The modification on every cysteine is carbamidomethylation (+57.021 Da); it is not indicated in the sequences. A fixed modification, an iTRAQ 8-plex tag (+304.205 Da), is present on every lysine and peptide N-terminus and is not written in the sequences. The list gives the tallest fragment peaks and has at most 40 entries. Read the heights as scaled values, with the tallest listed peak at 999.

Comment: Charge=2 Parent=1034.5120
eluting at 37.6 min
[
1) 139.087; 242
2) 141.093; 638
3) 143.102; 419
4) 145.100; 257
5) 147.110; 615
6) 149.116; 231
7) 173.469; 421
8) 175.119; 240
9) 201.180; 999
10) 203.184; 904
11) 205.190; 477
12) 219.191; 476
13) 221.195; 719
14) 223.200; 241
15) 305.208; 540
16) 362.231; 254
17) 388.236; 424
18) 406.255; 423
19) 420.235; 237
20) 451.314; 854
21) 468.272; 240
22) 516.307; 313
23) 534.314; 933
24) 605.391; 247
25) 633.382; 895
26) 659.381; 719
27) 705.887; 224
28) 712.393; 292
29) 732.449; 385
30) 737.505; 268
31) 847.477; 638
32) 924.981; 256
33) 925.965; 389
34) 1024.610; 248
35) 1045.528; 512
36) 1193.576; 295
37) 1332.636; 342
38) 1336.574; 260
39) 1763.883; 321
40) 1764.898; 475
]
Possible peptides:
1. TQVVDCGEYTCK	0.99
Modified residues: only the fixed ones; Formula: C73[13C]14H142N22[15N]2O29S2; Calculated mass: 2067.0226 Da; Precursor error: -6.4 ppm; Bonds covered: 8 of 11; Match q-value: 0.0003; Observed mass: 2067.009 Da; Order not fixed by the main ion series: C6-E8, T10-C11
Ion assignments:
305.208: whole tag
406.255: b1
451.314: y1
516.307: b2-H2O
534.314: b2
605.391: a3
633.382: b3
712.393: y3
732.449: b4
847.477: b5
1193.576: b8
1336.574: y8

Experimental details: Species sampled: Sus scrofa domesticus. Conditions of this sample: run type: fraction series; strain: Duroc x Landrace x Large White crossbred; material: longissimus dorsi skeletal muscle; multiplexed diets: control (1.31% lysine), lysine deficiency (0.83% lysine), lysine rescue, pooled reference; fraction: 8. enzyme=trypsin. The instrument in this experiment was Orbitrap Fusion; ions were fragmented by HCD.